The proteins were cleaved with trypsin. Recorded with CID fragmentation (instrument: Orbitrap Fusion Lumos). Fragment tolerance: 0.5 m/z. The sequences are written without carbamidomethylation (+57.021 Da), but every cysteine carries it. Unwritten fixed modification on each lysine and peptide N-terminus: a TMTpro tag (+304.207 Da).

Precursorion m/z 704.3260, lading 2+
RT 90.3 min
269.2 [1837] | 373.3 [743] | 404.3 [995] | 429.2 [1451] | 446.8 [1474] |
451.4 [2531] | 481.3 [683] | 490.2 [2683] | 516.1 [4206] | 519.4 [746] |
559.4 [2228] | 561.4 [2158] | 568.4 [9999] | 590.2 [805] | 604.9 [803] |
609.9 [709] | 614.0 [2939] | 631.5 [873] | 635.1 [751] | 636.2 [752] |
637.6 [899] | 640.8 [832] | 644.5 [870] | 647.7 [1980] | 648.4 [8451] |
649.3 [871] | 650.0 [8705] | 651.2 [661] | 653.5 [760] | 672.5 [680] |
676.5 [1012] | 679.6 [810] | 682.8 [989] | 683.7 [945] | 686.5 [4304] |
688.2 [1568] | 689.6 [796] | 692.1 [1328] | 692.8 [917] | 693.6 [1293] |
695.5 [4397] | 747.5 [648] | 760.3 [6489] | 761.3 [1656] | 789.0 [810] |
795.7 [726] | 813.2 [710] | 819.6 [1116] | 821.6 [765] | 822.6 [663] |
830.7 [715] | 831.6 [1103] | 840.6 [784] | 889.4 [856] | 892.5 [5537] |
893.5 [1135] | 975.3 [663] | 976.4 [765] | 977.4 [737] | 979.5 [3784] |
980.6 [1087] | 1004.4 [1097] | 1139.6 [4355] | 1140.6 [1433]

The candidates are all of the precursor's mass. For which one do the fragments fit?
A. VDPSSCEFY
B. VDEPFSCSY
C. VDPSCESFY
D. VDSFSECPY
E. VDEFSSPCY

(B)
Matched b and y ions by option: 4 for A, 12 for B, 4 for C, 6 for D and 7 for E.

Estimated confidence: 99%
Labelled peaks: 269.2 (y2), 404.3 (b1), 429.2 (y3), 516.1 (y4), 519.4 (b2), 648.4 (b3), 649.3 (b3 13C), 695.5 (precursor-H2O^2), 760.3 (y6), 761.3 (y6 13C), 889.4 (y7), 892.5 (b5), 893.5 (b5 13C), 979.5 (b6), 980.6 (b6 13C), 1004.4 (y8), 1139.6 (b7), 1140.6 (b7 13C)